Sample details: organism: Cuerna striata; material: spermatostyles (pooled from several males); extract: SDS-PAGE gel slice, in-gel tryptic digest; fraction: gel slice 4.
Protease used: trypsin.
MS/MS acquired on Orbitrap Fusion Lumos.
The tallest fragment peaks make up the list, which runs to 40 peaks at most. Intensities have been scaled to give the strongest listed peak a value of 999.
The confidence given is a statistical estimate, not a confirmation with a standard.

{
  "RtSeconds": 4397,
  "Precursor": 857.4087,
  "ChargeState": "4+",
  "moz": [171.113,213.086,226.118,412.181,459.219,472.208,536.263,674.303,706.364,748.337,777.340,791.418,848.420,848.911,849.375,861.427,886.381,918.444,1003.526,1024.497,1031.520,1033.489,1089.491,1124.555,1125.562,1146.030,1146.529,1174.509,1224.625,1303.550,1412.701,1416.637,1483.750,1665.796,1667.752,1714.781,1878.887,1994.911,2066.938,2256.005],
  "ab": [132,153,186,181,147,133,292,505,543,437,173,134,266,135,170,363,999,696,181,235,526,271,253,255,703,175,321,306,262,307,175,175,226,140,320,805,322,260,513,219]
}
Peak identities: -
Plausible peptides: none found